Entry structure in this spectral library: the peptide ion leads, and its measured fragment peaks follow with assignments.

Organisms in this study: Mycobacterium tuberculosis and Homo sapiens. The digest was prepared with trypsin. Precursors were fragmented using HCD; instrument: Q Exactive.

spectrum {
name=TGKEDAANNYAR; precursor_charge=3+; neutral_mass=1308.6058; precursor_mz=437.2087
101.071:12
102.055:14 "immonium E"
110.071:74
112.087:13 "immonium R-NH3"
115.087:13
116.071:9
120.081:9
127.086:9
129.102:100
130.065:10
130.086:18
132.081:13
133.043:14
136.075:66 "immonium Y"
143.118:12
147.113:22
155.081:8
157.133:11
158.092:19 "y1-NH3"
159.076:11 "b2"
159.091:42
170.060:23
171.076:8
175.119:81 "y1"
183.113:11
184.108:8
185.129:10
185.164:13
186.123:15
199.180:15
200.139:11
201.123:9
209.090:16
215.138:8
216.102:15
226.118:11
246.156:31 "y2"
312.177:8
399.208:12
409.220:25 "y3"
417.256:18
429.171:81
484.766:9
506.236:10 "y4-NH3"
523.263:36 "y4"
531.240:11 "b5"
533.762:8
542.281:15
559.237:44
584.265:8 "b6-H2O"
602.275:20 "b6"
603.257:14
620.275:18 "y5-NH3"
631.352:12
637.303:21 "y5"
646.319:10
669.377:11
670.369:8
673.313:9 "b7"
674.291:9
688.280:35
736.376:8
759.402:9
774.407:8
}
ID confidence: near certain, 99%

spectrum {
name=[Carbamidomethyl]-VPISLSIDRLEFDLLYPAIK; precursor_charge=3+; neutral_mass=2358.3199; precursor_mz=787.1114
120.080:9 "immonium F"
126.055:4
129.102:100 "a1"
130.086:7 "y1-NH3"
136.075:16 "immonium Y"
141.101:5 "int. PA-CO"
143.118:4
147.112:12 "y1"
169.097:19 "int. PA"
171.112:4
173.128:4 "int. IS-CO"
175.118:5
181.133:5
183.148:29 "int. PI-CO"
197.128:6
201.123:5 "int. IS"
209.128:4
211.143:11 "int. PI"
223.142:3
226.154:6 "a2"
233.127:4 "int. YP-CO"
242.149:8
254.149:7 "b2"
260.195:13 "y2"
261.122:5 "int. YP"
280.164:3 "int. PIS-H2O"
282.180:9 "int. PAI"
298.175:7 "int. PIS"
313.186:3
332.159:5 "int. YPA"
348.673:3
367.235:4 "b3"
384.222:4
428.285:45 "y4"
591.348:10 "y5"
690.336:3
693.865:11
696.339:13
739.421:6 "y12²⁺"
750.409:5
771.906:7 "b13²⁺"
809.413:3
817.516:5 "y7"
896.997:5 "y15²⁺"
897.495:11
953.538:5 "y16²⁺"
997.050:19 "y17²⁺"
997.551:31 "y17²⁺ isotope"
1053.600:8 "y18²⁺"
1054.090:12
1061.511:4
1102.118:17 "y19²⁺"
1102.619:26 "y19²⁺ isotope"
1111.566:3
1176.589:4
1177.575:3
1223.626:3
1289.664:5
1386.719:4
1402.745:5
1565.828:6
1613.847:3
1775.933:6
1776.944:7
}
ID confidence: very likely, 85%